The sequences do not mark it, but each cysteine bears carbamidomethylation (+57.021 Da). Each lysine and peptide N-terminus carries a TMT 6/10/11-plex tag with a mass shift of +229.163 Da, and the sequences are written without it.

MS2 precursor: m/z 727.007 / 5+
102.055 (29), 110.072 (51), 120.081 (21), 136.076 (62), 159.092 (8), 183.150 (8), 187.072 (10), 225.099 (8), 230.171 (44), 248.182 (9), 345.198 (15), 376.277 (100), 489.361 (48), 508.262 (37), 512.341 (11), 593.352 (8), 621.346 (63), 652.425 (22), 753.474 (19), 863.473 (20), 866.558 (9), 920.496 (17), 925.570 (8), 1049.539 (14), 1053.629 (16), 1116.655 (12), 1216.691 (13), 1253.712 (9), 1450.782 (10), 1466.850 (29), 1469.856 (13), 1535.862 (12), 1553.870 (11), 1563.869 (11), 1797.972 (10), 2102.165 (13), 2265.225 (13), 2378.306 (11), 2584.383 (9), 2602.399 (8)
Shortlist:
1. DYILEGEPGKVSNLQYLHSYLTYIK (99%)
Elemental formula: C161[13C]12H267N34[15N]3O47; Calculated monoisotopic mass: 3629.9954 Da; Bonds covered: 16 of 24; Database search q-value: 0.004; From protein: Signal recognition particle subunit SRP68 (SRP68, Q9UHB9); Protein positions: 363-387; Order not fixed by the main ion series: L4-E5, P8-Q15
Ions assigned:
- imm(E), 102.055
- imm(H), 110.072
- imm(Y), 136.076
- internal-EG, 187.072
- internal-HS, 225.099
- cleaved tag, 230.171
- b1+, 345.198
- y1+, 376.277
- y2+, 489.361
- b2+, 508.262
- internal-PGK, 512.341
- a3+, 593.352
- b3+, 621.346
- y3+, 652.425
- y4+, 753.474
- b5+, 863.473
- y5+, 866.558
- b6+, 920.496
- b7+, 1049.539
- y7+, 1116.655
- y8+, 1253.712
- y23-NH3++, 1553.870
- b15+, 2102.165
- b16+, 2265.225
- b17+, 2378.306
- b19-H2O+, 2584.383
- b19+, 2602.399

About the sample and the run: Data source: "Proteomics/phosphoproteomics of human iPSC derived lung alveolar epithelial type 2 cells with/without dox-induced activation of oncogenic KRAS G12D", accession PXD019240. Sampled organism(s): Homo sapiens. Sample details: strain: iPSC line with NKX2-1 GFP and SFTPC tdTomato reporters; material: iPSC-derived alveolar epithelial type 2 cells; genotype: doxycycline-inducible KRAS G12D in AAVS1; extract: whole proteome; tmt mix: doxycycline vs vehicle. Cleaved with trypsin. MS/MS acquired on Q Exactive HF-X. Fragment peaks have been charge-reduced to 1+ wherever their charge could be determined.